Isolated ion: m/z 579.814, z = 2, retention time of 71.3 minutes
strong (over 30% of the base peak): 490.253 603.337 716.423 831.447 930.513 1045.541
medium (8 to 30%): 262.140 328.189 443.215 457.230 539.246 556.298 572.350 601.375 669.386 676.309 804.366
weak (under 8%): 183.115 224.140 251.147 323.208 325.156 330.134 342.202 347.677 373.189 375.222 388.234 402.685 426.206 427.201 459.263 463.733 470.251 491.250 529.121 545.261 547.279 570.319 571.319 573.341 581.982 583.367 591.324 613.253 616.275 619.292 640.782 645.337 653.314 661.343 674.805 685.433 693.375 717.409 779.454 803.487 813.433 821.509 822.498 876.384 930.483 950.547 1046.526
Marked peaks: {"y(2)": 262.140, "b(3)": 328.189, "int DII": 342.202, "y(3)": 375.222, "b(4)": 443.215, "int DIID": 457.230, "y(4)": 490.253, "b(5)": 556.298, "y(5)": 603.337, "b(6)": 669.386, "y(6)": 716.423, "y(7)-18": 813.433, "y(7)": 831.447, "y(8)": 930.513, "y(9)": 1045.541}
Peptide: LDVDIIDLDK, probability 0.99
Theoretical neutral mass: 1157.6180 Da; Bond coverage: 8 of 9; Residues whose order the peaks leave open: D9-K10

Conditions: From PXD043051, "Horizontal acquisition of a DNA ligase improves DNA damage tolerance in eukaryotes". This sample is of Adineta vaga origin. Experimental condition: material: whole animal soluble protein extract. Digestion enzyme: trypsin. The experiment used timsTOF Pro as its mass spectrometer.